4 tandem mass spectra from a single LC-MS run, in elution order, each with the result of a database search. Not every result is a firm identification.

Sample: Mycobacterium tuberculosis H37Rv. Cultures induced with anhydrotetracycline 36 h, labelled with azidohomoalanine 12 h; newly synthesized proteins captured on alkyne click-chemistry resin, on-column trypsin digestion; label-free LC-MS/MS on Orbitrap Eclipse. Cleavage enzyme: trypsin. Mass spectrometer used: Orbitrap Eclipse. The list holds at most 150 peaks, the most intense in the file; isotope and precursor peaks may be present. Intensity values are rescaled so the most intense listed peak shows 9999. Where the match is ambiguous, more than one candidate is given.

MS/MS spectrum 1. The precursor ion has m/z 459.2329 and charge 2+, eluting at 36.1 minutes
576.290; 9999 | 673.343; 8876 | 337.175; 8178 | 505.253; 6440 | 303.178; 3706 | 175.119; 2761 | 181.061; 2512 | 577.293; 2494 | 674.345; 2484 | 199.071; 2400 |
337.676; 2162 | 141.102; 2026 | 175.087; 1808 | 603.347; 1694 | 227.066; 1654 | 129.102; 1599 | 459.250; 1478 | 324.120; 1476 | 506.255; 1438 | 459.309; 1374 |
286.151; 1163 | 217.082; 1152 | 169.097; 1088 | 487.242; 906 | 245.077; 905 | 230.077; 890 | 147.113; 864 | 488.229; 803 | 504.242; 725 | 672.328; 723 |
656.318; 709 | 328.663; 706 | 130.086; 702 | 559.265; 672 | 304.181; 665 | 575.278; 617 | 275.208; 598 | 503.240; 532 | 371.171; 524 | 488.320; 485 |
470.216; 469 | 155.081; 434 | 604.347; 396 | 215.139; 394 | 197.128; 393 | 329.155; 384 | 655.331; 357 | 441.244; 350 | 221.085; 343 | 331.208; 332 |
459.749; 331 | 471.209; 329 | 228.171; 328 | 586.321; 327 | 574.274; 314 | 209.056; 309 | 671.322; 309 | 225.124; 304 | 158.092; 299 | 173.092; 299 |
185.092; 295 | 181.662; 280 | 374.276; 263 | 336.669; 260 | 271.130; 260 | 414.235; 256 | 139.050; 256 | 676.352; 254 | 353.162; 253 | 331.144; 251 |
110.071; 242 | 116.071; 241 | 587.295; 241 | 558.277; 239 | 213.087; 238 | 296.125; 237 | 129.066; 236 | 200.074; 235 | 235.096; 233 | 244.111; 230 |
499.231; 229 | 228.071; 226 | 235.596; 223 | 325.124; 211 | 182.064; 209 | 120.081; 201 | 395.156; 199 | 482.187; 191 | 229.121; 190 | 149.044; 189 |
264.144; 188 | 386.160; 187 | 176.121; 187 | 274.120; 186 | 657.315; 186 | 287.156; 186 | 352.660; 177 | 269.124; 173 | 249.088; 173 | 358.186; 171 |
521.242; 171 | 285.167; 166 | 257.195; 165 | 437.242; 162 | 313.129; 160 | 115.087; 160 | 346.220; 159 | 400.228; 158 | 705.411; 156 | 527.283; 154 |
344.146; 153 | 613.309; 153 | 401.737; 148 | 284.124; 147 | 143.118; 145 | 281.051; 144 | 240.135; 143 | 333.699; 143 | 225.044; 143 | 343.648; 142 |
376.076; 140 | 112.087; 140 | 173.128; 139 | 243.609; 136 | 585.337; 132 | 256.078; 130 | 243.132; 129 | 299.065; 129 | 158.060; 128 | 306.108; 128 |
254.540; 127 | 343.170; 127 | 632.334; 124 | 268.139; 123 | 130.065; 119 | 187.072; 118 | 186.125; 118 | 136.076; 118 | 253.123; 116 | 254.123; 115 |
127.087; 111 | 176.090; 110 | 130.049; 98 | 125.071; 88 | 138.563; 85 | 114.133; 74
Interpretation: not identified
Measured neutral mass: 916.451 Da

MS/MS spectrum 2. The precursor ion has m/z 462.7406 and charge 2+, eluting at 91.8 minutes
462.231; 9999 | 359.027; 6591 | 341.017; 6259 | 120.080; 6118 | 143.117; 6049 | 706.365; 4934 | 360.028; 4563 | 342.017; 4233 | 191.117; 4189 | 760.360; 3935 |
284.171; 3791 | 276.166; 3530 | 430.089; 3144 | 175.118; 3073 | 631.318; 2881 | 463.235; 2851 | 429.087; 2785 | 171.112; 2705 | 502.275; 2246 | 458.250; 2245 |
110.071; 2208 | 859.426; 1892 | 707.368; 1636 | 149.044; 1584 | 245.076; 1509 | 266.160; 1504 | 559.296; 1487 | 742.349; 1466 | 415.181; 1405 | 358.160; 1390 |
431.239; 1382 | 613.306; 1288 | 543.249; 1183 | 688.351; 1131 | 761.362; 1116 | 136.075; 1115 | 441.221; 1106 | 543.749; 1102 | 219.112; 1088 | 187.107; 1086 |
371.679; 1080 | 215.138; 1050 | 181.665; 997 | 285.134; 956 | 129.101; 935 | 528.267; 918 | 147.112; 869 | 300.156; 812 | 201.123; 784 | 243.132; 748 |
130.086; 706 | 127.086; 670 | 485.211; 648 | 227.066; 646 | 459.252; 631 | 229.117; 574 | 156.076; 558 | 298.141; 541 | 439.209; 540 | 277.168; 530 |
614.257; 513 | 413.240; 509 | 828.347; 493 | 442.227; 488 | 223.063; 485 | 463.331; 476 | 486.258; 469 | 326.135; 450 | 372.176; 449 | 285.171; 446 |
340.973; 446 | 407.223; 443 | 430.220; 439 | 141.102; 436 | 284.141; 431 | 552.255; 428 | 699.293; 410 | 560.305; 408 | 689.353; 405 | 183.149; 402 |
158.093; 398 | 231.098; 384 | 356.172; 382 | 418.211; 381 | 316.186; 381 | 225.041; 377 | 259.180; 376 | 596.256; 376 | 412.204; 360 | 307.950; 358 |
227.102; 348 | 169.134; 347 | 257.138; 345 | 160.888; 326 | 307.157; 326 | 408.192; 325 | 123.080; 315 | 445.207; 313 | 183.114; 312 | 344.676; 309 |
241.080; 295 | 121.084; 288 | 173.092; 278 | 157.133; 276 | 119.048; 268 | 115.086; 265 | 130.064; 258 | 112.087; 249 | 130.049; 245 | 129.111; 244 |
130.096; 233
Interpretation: AFFTPWR (prob. 40%)
Measured neutral mass: 923.467 Da
Interpreted peaks: 112.09 is imm. R-NH3, 120.08 is imm. F, 121.08 is imm. F+i, 129.11 is imm. R, 158.09 is y1-NH3, 175.12 is y1, 191.12 is a2, 219.11 is b2, 418.21 is y6-H2O^2, 441.22 is y3-NH3, 442.23 is y3-NH3+i, 458.25 is y3, 459.25 is y3+i, 559.30 is y4, 688.35 is y5-H2O, 689.35 is y5-H2O+i, 706.37 is y5, 707.37 is y5+i
Likely interfering peptide: IGLEDVEEAFHK (3+), giving 147.11 is y1, 171.11 is b2, 284.17 is y2, 413.24 is b4, 431.24 is y3, 502.28 is y4, 528.27 is b5, 631.32 is y5, 760.36 is y6, 859.43 is y7

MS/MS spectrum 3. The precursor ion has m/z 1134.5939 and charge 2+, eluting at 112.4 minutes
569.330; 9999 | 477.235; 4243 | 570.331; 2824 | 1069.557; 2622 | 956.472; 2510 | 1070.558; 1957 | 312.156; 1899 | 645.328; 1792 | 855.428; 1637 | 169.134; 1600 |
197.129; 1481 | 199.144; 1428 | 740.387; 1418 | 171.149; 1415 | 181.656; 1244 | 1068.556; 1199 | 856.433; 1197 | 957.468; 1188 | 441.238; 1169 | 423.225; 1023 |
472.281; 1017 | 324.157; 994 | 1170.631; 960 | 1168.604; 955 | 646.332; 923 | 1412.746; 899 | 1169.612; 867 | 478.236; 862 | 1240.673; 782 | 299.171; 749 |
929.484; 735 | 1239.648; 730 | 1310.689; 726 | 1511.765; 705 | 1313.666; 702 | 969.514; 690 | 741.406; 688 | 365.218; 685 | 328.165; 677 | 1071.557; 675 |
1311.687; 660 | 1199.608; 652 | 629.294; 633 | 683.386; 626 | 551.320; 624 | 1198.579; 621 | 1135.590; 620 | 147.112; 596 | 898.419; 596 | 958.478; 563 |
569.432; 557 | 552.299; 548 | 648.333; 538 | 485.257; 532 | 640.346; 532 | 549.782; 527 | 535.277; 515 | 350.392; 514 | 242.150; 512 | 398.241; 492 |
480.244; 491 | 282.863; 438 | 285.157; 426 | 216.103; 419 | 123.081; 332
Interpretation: no confident match
Measured neutral mass: 2267.173 Da

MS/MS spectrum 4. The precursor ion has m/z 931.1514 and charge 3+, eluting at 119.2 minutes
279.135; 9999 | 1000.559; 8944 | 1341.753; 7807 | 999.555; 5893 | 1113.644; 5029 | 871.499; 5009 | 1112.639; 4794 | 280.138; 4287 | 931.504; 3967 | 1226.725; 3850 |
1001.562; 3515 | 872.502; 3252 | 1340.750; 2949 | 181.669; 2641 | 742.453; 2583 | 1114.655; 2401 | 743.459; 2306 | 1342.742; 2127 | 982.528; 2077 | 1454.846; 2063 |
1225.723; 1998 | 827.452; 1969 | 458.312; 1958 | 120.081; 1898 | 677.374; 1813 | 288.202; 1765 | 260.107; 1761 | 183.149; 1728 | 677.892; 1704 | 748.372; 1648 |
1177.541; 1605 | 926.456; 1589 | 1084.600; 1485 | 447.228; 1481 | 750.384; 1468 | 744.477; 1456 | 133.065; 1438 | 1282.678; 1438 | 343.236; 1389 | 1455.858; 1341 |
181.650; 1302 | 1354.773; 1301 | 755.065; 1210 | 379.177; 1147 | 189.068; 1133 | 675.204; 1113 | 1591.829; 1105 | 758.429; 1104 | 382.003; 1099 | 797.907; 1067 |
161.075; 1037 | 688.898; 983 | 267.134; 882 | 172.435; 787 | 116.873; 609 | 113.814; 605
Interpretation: none found
Measured neutral mass: 2790.432 Da